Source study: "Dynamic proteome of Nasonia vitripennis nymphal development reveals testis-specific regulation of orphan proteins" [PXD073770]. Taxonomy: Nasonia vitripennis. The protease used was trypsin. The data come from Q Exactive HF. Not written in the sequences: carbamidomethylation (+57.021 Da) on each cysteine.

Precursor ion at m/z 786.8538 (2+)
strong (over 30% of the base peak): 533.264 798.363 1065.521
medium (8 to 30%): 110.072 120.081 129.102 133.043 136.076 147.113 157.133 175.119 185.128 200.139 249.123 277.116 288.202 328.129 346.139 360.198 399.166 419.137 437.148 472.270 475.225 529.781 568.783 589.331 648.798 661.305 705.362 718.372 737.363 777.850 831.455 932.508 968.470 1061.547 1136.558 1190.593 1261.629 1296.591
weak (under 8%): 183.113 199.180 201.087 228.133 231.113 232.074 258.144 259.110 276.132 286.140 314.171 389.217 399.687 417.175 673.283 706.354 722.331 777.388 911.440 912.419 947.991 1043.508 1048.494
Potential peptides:
  EFCAPGLHWDANR	secure, 99%
PTMs: only the fixed ones; Chemical formula: C69H97N21O20S; Monoisotopic mass: 1571.6939 Da; Intensity explained: 58%; Backbone bonds with an ion: 11 of 12; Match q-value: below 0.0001; Source protein: Chitinase (A0A7M7QHC3); Protein's organism: Nasonia vitripennis; Residues whose order the peaks leave open: A11-N12
Fragment ions:
m/z 175.119: y1
m/z 360.198: y3
m/z 475.225: y4
m/z 661.305: y5
m/z 798.363: y6
m/z 399.687: y6^2
m/z 911.440: y7
m/z 968.470: y8
m/z 1065.521: y9
m/z 533.264: y9^2
m/z 1136.558: y10
m/z 568.783: y10^2
m/z 1296.591: y11
m/z 648.798: y11^2
m/z 722.331: y12^2
m/z 277.116: b2
m/z 437.148: b3
m/z 1048.494: y9-NH3
m/z 259.110: b2-H2O
m/z 419.137: b3-H2O
m/z 249.123: a2
m/z 777.850: parent-H2O^2
m/z 232.074: internal-CA
m/z 110.072: imm(H)
m/z 120.081: imm(F)
m/z 133.043: imm(C(cam))